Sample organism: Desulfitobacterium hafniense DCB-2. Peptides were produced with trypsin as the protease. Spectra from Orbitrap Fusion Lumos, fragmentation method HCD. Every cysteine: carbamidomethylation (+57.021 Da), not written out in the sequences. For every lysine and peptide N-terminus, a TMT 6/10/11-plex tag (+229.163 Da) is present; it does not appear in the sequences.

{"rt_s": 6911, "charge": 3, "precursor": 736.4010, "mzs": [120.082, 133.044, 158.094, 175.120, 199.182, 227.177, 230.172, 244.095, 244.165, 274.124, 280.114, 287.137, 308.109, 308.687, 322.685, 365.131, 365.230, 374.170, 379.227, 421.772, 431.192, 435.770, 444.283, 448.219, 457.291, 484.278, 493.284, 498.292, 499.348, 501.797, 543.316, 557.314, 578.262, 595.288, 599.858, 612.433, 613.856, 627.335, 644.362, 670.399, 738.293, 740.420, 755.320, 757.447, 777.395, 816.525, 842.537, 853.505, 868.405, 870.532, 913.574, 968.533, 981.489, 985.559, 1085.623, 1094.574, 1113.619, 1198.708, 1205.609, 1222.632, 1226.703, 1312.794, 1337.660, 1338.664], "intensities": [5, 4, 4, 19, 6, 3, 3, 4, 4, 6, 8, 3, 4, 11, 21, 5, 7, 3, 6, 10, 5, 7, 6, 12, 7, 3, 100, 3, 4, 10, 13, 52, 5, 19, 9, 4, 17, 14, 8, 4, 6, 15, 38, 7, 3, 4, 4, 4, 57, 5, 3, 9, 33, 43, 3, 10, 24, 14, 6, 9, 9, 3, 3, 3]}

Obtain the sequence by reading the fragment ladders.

The precursor at m/z 736.4010, charge 3+, has a neutral mass of 2206.181 Da.

Stepping through the y ions from the C-terminus, beginning from water plus a proton (19.018):
y1 175.120: +156.102 = R
y? 448.219: +273.099 = a gap (could be C(+57.02) + L/I, or S + W, in either order)
y? 595.288: +147.069 = F
y? 755.320: +160.032 = C(+57.02)
y? 868.405: +113.085 = L/I
y? 981.489: +113.084 = L/I
y? 1094.574: +113.085 = L/I
y? 1222.632: +128.058 = Q
y? 1337.660: +115.028 = D
Gap from the last y ion to MH+: 869.53 = unidentified residues

b ions, from the N-terminus, starting at a proton (1.007):
b? 644.362: +643.355 = unidentified residues
b? 757.447: +113.085 = L/I
b? 870.532: +113.085 = L/I
b? 985.559: +115.027 = D
b? 1113.619: +128.060 = Q
b? 1226.703: +113.084 = L/I

Together the steps give <643.355>LLDQLLLCF<273.099>R, with each open stretch written as its mass. L = Leu or Ile.

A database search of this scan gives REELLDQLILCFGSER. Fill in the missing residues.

643.355 = [+229.1629]-REE (calculated 643.349)
273.099 = GSE (calculated 273.096)
Calculated mass 2206.162 Da; observed 2206.181 Da.

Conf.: 99%
Fragment assignments: y1 +R 175.120, y4 +GSE 448.219, y5 +F 595.288, y6 +C 755.320, y7 +L 868.405, y8 +I 981.489, y9 +L 1094.574, y10 +Q 1222.632, y11 +D 1337.660, b3 +REE 644.362, b3^2 322.685, b4 +L 757.447, b4^2 379.227, b5 +L 870.532, b5^2 435.770, b6 +D 985.559, b6^2 493.284, b7 +Q 1113.619, b7^2 557.314, b8 +L 1226.703, b8^2 613.856, b9^2 +I 670.399, y1-NH3 158.094, y2-NH3 287.137, y3-NH3 374.170, y4-NH3 431.192, y5-NH3 578.262, y6-NH3 738.293, y10-NH3 1205.609, b2-NH3 498.292, b3-NH3 627.335, b4-NH3 740.420, b5-NH3 853.505, b6-NH3 968.533, b6-H2O^2 484.278, a5 842.537, a7 1085.623, a8 1198.708, LL-CO internal 199.182, LL internal 227.177, DQ internal 244.095, LC internal 274.124, CF-CO internal 280.114, CF internal 308.109, CFG internal 365.131, immonium F 120.082, immonium C(cam) 133.044, tag ion 230.172, y11+i 1338.664